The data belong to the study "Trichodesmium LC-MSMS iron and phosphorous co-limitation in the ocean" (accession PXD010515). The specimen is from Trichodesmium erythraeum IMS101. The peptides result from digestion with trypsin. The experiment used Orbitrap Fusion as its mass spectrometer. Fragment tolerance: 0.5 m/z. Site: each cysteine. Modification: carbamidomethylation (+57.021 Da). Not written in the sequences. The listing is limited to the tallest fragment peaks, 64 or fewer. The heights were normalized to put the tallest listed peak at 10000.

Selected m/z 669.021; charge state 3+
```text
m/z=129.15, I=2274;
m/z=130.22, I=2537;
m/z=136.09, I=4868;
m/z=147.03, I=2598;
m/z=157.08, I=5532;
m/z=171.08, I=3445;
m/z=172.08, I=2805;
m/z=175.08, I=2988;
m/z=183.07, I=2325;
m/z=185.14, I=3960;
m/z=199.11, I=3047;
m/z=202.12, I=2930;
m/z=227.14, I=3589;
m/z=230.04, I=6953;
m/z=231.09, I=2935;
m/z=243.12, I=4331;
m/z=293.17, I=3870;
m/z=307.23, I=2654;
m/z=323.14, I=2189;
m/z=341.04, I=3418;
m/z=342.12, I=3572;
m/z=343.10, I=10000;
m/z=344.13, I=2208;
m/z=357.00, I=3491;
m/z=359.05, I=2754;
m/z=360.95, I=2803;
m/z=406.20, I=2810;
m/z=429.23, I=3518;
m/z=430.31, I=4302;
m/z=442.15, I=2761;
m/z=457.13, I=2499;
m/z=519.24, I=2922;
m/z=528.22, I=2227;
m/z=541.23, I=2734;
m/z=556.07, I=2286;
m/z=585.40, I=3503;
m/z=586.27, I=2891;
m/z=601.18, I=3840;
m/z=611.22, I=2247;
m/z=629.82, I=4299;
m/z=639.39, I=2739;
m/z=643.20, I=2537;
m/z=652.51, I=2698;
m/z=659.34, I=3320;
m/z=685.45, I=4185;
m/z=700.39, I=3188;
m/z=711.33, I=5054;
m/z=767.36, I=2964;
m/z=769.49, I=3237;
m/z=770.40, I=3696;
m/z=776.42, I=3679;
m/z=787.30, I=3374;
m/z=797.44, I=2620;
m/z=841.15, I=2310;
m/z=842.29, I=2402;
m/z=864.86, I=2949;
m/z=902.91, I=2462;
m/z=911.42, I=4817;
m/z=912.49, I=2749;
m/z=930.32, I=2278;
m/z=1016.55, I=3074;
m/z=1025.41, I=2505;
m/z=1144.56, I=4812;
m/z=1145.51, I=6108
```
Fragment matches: y1-H2O 129.15; imm. Y 136.09; y1 147.03; a2 202.12; b2 230.04; b3 343.10; y4 430.31; y5-NH3 528.22; y11²⁺ 629.82; y6 659.34; y12²⁺ 711.33; y7 787.30; b15-NH3²⁺ or b15-H2O²⁺ 864.86; b16²⁺ 930.32; y10 1144.56
Proposed peptide: NDLLEYIEDLKNDGIIK [99%]
Chemical formula: C89H145N21O31
Calculated mass: 2004.0415 Da
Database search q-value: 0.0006
Source protein: Coenzyme PQQ synthesis D (Tery_4715, Q10VP6)
Position in protein: 75-91
Species: Trichodesmium erythraeum